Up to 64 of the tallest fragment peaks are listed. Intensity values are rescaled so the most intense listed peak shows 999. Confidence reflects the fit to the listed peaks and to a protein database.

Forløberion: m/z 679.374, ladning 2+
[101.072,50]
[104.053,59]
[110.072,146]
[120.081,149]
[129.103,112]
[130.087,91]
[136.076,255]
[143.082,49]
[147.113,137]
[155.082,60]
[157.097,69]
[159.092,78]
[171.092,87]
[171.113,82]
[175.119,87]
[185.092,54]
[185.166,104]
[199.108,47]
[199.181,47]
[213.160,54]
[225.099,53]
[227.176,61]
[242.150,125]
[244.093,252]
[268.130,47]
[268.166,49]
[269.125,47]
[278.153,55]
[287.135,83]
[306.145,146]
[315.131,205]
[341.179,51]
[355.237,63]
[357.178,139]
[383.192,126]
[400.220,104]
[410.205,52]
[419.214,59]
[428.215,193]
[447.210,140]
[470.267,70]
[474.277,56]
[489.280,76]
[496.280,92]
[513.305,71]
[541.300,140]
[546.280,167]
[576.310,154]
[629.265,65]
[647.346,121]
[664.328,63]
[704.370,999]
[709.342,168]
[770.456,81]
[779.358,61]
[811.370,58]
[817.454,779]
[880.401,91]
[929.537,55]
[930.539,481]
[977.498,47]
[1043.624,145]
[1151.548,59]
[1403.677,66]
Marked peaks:
- y1, 175.12
- y5, 489.28
- y6, 576.31
- y7, 647.35
- y8, 704.37
- y9, 817.45
- y10, 930.54
- y11, 1043.62
- b3, 244.09
- b4, 315.13
- b5, 428.22
- b6, 541.30
- y11-18^2, 513.31
- b5-18, 410.21
- a4, 287.14
- a5, 400.22
- internal-LG, 171.11
- internal-LL-28, 199.18
- internal-LL, 227.18
- internal-GAL, 242.15
- internal-GALL, 355.24
- internal-DGAL, 357.18
Call: ADGALLLGASGLSGR, 99%
Modified residues: none
Calculated monoisotopic mass: 1356.7361 Da
Residues whose order the peaks leave open: A1-G3, G11-G14

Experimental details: Digestion: trypsin. Instrument and fragmentation method: Q Exactive, HCD.